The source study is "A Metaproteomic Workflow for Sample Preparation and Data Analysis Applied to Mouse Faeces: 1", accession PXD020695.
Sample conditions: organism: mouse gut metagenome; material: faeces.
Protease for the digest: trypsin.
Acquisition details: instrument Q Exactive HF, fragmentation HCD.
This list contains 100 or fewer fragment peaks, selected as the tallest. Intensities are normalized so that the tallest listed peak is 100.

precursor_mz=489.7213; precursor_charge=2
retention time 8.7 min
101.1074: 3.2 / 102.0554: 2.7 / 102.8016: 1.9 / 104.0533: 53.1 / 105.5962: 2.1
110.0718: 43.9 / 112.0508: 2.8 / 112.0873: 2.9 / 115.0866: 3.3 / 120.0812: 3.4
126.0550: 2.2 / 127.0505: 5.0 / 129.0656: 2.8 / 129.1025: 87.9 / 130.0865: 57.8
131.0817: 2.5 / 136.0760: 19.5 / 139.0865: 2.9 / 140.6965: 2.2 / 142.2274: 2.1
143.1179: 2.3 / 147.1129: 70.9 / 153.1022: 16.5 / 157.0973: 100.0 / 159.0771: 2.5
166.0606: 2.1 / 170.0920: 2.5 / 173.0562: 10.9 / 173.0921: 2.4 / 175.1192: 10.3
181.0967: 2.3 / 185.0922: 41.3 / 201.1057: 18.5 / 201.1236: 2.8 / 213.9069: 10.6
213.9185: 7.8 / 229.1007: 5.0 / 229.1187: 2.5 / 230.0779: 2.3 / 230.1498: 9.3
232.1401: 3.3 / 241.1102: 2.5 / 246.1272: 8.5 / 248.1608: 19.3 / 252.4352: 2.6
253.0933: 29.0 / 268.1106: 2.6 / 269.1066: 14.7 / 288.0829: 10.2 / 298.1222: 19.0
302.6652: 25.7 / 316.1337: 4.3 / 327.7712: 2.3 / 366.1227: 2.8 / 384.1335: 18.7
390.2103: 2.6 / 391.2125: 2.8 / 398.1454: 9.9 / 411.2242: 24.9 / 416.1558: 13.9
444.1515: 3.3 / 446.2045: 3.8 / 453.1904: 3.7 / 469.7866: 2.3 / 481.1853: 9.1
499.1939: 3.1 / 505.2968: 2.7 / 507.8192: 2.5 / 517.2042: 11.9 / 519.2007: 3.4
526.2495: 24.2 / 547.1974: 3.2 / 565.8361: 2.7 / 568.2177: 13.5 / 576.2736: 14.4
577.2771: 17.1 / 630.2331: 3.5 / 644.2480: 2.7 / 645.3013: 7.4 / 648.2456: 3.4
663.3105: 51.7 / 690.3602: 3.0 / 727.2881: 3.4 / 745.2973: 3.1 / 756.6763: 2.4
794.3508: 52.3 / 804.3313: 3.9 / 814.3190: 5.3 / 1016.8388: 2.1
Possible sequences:
  SPMHDYTK	99%
Precursor error: +0.4 ppm | Observed mass: 977.428 Da | Order not shown by the fragments: none
Ion assignments: 101.1074 (imm K) | 104.0533 (imm M) | 110.0718 (imm H) | 129.1025 (y1-H2O) | 130.0865 (y1-NH3) | 136.0760 (imm Y) | 147.1129 (y1) | 157.0973 (a2) | 185.0922 (b2) | 201.1057 (internal PM-CO) | 229.1007 (internal PM) | 230.1498 (y2-H2O) | 241.1102 (internal MH-CO) | 248.1608 (y2) | 253.0933 (internal HD) | 269.1066 (internal MH) | 298.1222 (b3-H2O) | 316.1337 (b3) | 384.1335 (internal MHD) | 411.2242 (y3) | 416.1558 (internal HDY) | 446.2045 (y7++) | 453.1904 (b4) | 481.1853 (internal PMHD) | 517.2042 (internal HDYT) | 526.2495 (y4) | 547.1974 (internal MHDY) | 568.2177 (b5) | 644.2480 (internal PMHDY) | 645.3013 (y5-H2O) | 663.3105 (y5) | 745.2973 (internal PMHDYT) | 794.3508 (y6) | 814.3190 (b7-H2O)